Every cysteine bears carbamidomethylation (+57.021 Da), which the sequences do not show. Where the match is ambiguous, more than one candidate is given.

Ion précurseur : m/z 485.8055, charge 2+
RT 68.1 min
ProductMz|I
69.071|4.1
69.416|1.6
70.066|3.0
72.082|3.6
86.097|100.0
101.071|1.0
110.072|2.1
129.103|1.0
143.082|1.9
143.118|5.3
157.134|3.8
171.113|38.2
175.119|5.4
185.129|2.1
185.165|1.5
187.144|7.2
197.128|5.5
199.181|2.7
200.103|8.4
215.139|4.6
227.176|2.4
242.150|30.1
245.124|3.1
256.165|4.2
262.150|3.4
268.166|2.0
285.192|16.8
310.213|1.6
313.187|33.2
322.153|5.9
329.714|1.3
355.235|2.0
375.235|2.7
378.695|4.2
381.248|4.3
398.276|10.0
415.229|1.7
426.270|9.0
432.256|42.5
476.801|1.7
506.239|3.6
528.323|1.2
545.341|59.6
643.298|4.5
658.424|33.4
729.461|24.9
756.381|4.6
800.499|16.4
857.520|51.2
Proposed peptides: {"IGAAILGLSR": "99%"}
Precursor error: -0.7 ppm
Cleavages seen: 9 of 9
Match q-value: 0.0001
Residues whose order the peaks leave open: none
Marked peaks:
L/I immonium	86.097
y5	545.341
y9	857.520
y4	432.256
b2	171.113
y6	658.424
b4	313.187
b3	242.150
y7	729.461
a4	285.192
y8	800.499
a5	398.276
b5	426.270
internal GAA	200.103
y1	175.119
a2	143.118
internal AAI	256.165
internal AI-CO	157.134
y2	262.150
y2-NH3	245.124
internal IL-CO	199.181
y3	375.235
internal IL	227.176
internal AI	185.129
internal AILG	355.235
internal AA	143.082
precursor-H2O 2+	476.801
y4-NH3	415.229
y6 2+	329.714

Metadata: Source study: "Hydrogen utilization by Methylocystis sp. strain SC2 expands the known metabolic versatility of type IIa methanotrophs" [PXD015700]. Organism: Methylocystis hydrogenophila. Sample details: strain: SC2; material: cells. Digestion: trypsin. The mass spectrometer used for acquisition was Q Exactive.